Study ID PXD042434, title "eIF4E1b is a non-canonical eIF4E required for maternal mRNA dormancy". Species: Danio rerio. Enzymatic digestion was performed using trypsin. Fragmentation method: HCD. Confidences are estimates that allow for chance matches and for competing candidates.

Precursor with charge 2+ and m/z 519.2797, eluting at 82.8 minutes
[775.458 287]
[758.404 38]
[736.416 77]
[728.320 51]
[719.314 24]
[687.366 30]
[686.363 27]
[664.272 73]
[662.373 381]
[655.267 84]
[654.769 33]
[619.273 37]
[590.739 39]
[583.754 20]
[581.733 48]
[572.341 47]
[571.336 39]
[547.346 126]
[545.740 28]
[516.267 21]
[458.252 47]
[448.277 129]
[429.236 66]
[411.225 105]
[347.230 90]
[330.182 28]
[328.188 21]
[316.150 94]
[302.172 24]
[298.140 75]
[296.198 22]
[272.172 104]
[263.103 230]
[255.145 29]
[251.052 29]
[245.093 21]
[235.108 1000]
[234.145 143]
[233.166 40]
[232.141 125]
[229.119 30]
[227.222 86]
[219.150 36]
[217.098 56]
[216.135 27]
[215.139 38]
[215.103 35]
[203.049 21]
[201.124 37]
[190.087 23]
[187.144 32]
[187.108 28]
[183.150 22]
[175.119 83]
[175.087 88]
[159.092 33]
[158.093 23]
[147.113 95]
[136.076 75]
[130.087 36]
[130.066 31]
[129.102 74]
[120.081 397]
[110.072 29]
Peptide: DFIDVTLSK, 0.99
Matched intensity: 65%
Backbone bonds with an ion: 7 of 8
From protein: Nucleolar GTP-binding protein 1 (gtpbp4, Q7ZVR0)
Residues: 17-25
Organism: Danio rerio
Observed mass: 1036.545 Da
Residues whose order the peaks leave open: D1-F2
Assignments:
147.113,y_1 +K
234.145,y_2 +S
347.230,y_3 +L
448.277,y_4 +T
547.346,y_5 +V
662.373,y_6 +D
775.458,y_7 +I
263.103,b_2 +DF
129.102,y_1-H2O
130.087,y_1-NH3
216.135,y_2-H2O
245.093,b_2-H2O
235.108,a_2
187.108,int DV-CO
187.144,int TL-CO
201.124,int VT
215.103,int DV
215.139,int TL
229.119,int ID
298.140,int DVT-H2O
302.172,int TLS
316.150,int DVT
328.188,int IDV
429.236,int IDVT
120.081,Imm-F